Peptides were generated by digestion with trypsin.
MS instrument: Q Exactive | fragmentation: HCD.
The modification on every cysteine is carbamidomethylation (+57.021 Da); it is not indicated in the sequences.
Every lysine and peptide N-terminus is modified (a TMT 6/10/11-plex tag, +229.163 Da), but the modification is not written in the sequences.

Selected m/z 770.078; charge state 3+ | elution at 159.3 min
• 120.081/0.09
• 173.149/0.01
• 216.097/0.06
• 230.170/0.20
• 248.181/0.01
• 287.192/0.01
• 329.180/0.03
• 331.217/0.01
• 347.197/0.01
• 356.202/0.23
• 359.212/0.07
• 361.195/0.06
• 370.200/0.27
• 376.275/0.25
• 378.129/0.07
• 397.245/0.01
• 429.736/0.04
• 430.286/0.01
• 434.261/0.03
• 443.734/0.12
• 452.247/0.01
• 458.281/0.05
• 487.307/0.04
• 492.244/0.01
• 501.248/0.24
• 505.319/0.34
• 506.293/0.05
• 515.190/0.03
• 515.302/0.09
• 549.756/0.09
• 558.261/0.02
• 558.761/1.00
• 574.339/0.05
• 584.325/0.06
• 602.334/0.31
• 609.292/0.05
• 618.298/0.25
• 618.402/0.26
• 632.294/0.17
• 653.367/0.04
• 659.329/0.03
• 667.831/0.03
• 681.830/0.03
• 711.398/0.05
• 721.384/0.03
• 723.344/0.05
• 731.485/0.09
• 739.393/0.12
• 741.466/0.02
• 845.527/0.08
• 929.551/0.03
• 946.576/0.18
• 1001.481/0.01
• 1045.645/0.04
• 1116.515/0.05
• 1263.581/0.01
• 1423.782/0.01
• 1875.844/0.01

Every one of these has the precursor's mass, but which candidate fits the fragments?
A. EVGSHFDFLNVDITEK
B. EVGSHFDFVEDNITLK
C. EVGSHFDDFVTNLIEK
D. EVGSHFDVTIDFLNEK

C, sequence EVGSHFDDFVTNLIEK. Matched ions (b and y): 11 for A, 10 for B, 21 for C and 11 for D.

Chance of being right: 99%
Assignments: 120.081 (F immonium), 216.097 (internal TN), 230.170 (whole tag), 329.180 (internal TNL), 331.217 (a1), 359.212 (b1), 361.195 (b5-H2O²⁺), 370.200 (b5²⁺), 376.275 (y1), 378.129 (internal FDD), 430.286 (a2), 443.734 (b6²⁺), 458.281 (b2), 487.307 (a3), 492.244 (b7-H2O²⁺), 501.248 (b7²⁺), 505.319 (y2), 515.190 (internal HFDD), 515.302 (b3), 549.756 (b8-H2O²⁺), 558.761 (b8²⁺), 574.339 (a4), 584.325 (b4-H2O), 602.334 (b4), 618.402 (y3), 632.294 (b9²⁺), 681.830 (b10²⁺), 711.398 (a5), 721.384 (b5-H2O), 723.344 (b11-H2O²⁺), 731.485 (y4), 739.393 (b5), 845.527 (y5), 929.551 (y6-NH3), 946.576 (y6), 1001.481 (b7), 1045.645 (y7), 1116.515 (b8), 1263.581 (b9)